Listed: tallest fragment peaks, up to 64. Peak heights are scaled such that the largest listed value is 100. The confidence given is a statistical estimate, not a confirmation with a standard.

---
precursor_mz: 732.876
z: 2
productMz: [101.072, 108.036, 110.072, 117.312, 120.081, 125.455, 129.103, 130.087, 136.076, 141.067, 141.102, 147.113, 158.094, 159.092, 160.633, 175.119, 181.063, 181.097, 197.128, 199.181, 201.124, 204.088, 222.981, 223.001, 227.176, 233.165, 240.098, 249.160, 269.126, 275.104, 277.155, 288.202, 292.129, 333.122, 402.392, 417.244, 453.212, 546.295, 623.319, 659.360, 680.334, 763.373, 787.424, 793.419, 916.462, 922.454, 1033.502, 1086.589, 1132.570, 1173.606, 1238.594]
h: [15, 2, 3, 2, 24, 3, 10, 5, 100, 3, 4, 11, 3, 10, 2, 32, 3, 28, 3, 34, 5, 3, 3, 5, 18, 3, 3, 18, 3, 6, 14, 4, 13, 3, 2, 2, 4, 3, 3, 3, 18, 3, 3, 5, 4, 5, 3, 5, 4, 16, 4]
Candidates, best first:
1. YQSGLEQLEEIR - fairly high, 90%
Monoisotopic mass: 1463.7256 Da
Share of listed intensity explained: 43%
Backbone bonds with an ion: 9 of 11
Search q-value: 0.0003
Precursor neutral mass: 1463.737 Da
Residues whose order the peaks leave open: Y1-Q2, G4-L5
Assignments: 101.072 (Q immonium), 136.076 (Y immonium), 158.094 (y1-NH3), 175.119 (y1), 275.104 (b2-NH3), 288.202 (y2), 292.129 (b2), 417.244 (y3), 546.295 (y4), 659.360 (y5), 787.424 (y6), 916.462 (y7), 1086.589 (y9), 1173.606 (y10)

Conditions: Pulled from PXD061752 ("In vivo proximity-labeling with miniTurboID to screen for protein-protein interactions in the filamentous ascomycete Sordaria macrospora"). organism=Sordaria macrospora. Recorded for this sample: material: mycelium, biotin affinity-enriched proteins; medium: Biomalt maize medium. Digestion protease: trypsin. Analysis was carried out on Q Exactive HF. Charge deconvolution was applied to those fragments whose charge was readable.